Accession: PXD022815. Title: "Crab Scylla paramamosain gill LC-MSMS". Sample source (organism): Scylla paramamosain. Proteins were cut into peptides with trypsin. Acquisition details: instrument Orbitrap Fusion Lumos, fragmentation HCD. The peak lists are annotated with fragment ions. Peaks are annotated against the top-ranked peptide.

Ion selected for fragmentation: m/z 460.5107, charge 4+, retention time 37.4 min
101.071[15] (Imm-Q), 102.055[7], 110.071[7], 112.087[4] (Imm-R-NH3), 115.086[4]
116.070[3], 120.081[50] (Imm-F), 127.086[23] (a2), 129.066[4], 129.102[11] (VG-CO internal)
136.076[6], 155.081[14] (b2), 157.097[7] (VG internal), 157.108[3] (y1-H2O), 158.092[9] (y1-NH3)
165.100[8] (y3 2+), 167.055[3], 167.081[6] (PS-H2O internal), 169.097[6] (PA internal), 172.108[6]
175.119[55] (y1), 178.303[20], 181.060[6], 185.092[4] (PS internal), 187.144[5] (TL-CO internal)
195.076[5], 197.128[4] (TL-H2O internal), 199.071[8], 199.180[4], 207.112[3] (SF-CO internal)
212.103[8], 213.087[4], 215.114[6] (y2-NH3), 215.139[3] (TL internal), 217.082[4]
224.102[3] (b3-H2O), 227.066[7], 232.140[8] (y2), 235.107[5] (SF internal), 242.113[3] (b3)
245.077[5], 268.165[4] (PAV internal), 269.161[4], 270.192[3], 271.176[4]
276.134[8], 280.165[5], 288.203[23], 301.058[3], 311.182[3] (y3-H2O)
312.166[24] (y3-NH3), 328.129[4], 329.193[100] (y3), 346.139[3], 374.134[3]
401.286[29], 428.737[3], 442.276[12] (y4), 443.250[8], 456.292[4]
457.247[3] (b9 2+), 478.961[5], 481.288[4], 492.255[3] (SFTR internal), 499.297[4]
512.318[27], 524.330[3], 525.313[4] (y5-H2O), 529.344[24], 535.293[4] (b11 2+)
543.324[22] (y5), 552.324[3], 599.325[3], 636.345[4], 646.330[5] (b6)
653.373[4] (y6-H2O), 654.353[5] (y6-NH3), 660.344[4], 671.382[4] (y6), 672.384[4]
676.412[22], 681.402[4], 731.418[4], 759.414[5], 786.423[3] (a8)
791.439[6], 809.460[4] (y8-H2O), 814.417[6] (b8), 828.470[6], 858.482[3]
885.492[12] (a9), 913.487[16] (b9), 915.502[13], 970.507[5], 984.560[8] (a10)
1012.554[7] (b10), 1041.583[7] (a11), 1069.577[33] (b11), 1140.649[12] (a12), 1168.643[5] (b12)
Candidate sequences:
* GPSFTRPAVVGVQTLPGR	high, 99%
Modifications: none; Formula: C82H135N25O23; Share of listed intensity explained: 60%; Backbone bonds with an ion: 13 of 17; Order not shown by the fragments: G1-P2, F4-R6, P7-A8